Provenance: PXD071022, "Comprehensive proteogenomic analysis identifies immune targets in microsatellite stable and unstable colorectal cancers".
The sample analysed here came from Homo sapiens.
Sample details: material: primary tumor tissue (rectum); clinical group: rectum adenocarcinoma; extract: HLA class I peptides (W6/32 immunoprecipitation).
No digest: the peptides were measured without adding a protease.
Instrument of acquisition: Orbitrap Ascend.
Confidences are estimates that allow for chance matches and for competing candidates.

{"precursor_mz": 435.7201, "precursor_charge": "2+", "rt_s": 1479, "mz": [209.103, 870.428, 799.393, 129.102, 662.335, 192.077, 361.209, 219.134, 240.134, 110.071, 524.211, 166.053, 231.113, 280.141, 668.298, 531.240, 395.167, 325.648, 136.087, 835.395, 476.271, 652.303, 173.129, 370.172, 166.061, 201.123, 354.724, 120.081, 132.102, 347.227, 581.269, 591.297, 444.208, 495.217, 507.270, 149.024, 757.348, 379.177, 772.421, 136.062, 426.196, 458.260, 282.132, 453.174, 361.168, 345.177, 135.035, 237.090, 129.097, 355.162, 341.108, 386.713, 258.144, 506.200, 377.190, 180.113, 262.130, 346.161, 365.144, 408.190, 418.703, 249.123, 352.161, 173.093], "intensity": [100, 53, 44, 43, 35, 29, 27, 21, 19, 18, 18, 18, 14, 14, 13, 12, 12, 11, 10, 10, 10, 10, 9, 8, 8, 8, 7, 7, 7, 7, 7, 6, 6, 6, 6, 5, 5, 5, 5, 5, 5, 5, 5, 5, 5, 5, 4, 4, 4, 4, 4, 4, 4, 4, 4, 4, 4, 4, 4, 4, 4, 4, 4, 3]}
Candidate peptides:
* AHADEKSL, very high
Molecular formula: C36H59N11O14 | Monoisotopic mass: 869.4243 Da | Matched intensity: 56% | Bond coverage: 7 of 7 | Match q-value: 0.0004 | Source protein: DNA-dependent protein kinase catalytic subunit (PRKDC, P78527) | Position in protein: 1114-1121 | Taxon: Homo sapiens | Residues whose order the peaks leave open: none
Explained peaks: 209.103 [b2], 870.428 [p], 799.393 [y7], 662.335 [y6], 219.134 [y2], 240.134 [int(EK-H2O)], 110.071 [H immonium], 524.211 [b5], 280.141 [b3], 395.167 [b4], 476.271 [y4], 652.303 [b6], 370.172 [b7^2+], 201.123 [y2-H2O], 132.102 [y1], 347.227 [y3], 591.297 [y5], 444.208 [int(ADEK)], 458.260 [y4-H2O], 453.174 [int(HADE)], 361.168 [b7-H2O^2+], 345.177 [int(EKS)], 258.144 [int(EK)], 506.200 [b5-H2O], 262.130 [b3-H2O]